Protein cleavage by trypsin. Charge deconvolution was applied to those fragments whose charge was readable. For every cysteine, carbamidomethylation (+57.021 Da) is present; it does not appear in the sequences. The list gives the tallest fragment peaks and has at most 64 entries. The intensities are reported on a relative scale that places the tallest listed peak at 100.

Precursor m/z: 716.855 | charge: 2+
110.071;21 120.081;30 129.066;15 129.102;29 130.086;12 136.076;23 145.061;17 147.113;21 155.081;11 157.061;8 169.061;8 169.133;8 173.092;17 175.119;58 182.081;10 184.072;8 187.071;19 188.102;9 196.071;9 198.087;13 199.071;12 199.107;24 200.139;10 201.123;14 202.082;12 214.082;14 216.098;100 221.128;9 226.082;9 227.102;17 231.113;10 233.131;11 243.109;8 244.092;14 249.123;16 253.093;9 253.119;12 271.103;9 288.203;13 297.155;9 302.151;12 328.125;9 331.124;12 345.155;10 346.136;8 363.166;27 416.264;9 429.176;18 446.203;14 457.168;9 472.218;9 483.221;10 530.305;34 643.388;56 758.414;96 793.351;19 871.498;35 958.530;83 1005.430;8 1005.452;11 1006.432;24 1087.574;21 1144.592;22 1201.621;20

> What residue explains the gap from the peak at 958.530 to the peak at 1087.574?
Observed 129.044, residue mass 129.043, matched to glutamate (E).

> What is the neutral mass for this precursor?
In daltons, 1431.695, from (m/z − 1.00728) × 2.

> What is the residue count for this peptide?
Peptide length = 14 residues.

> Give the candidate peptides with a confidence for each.
GSSGGESIDINQIR - 0.99

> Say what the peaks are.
{"y1": 175.119, "y2": 288.203, "y3": 416.264, "y4": 530.305, "y5": 643.388, "y6": 758.414, "y7": 871.498, "y8": 958.530, "y9": 1087.574, "y10": 1144.592, "y11": 1201.621, "b2": 145.061, "b5": 346.136, "b3-H2O": 214.082, "b4-H2O": 271.103, "b5-H2O": 328.125, "b6-H2O": 457.168, "internal-GE-H2O": 169.061, "internal-SGG-H2O": 184.072, "internal-GE": 187.071, "internal-SI": 201.123, "internal-SGG": 202.082, "internal-GGE-H2O": 226.082, "internal-NQ": 243.109, "internal-GGE": 244.092, "internal-SGGE": 331.124}